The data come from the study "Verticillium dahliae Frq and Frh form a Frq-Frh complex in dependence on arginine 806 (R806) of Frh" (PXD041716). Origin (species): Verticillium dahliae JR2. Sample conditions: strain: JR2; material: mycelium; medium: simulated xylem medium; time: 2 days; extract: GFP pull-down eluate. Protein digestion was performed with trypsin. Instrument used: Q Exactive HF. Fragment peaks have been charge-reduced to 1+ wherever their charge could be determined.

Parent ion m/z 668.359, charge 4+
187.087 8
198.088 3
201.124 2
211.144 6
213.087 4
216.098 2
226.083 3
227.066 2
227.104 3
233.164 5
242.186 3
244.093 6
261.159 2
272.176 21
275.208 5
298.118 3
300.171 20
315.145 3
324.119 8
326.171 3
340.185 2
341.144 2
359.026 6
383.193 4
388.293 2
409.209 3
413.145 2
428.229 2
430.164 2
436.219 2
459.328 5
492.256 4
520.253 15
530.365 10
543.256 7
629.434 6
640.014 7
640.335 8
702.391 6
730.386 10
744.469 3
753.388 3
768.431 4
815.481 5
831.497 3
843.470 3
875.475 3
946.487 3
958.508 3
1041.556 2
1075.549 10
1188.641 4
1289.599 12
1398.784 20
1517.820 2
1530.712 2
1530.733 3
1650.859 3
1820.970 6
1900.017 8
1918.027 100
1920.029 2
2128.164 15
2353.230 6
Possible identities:
  LWQDPIPAVDHPLIDESDVAALKK (confidence 0.99)
Chemical formula: C122H192N30O37
Share of listed intensity explained: 70%
Cleavages seen: 16 of 23
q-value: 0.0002
Protein: Catalase-peroxidase (katG, A0A2J8CR15)
Species: Verticillium dahliae
Interpreted peaks: [(1918.027, "y18"), (272.176, "a2"), (300.171, "b2"), (1398.784, "y13"), (520.253, "internal-PAVDH"), (2128.164, "y20"), (530.365, "y5"), (1900.017, "y18-H2O"), (543.256, "b4"), (640.014, "y18^3"), (1820.970, "y17"), (2353.230, "y22-H2O"), (244.093, "internal-QD"), (211.144, "internal-PI"), (629.434, "y6"), (275.208, "y2"), (459.328, "y4"), (383.193, "internal-PAVD"), (768.431, "y14^2"), (213.087, "internal-DP"), (1188.641, "y11"), (831.497, "y8"), (875.475, "y16^2"), (326.171, "internal-DPI"), (1650.859, "y15"), (242.186, "internal-LK"), (753.388, "b6"), (315.145, "internal-WQ"), (341.144, "internal-QDP"), (388.293, "y3"), (428.229, "b3"), (1517.820, "y14-H2O"), (216.098, "internal-QD-CO")]